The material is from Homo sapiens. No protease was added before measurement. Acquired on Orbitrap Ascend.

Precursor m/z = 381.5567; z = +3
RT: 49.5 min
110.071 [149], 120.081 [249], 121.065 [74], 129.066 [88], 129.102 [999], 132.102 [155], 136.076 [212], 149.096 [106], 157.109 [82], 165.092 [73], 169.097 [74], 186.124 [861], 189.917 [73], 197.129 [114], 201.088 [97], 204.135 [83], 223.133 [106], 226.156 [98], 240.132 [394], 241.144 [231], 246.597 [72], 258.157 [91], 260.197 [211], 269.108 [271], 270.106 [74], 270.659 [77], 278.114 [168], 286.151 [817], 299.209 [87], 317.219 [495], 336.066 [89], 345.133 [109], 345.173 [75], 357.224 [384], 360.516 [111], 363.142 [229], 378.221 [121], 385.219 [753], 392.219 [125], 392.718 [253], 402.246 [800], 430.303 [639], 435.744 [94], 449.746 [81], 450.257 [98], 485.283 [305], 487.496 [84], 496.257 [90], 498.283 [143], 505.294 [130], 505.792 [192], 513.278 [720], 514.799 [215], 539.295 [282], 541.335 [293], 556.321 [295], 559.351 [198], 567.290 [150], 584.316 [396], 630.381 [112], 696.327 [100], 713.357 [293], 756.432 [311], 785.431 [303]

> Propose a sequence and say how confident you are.
  REVQAEIGKL, firm

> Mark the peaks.
132.102: y1 | 258.157: a2 | 260.197: y2 | 286.151: b2 | 299.209: y3-H2O | 317.219: y3 | 357.224: a3 | 385.219: b3 | 430.303: y4 | 485.283: a4 | 496.257: b4-NH3 | 513.278: b4 | 541.335: y5-H2O | 556.321: a5 | 559.351: y5 | 567.290: b5-NH3 | 584.316: b5 | 630.381: y6 | 696.327: b6-NH3 | 713.357: b6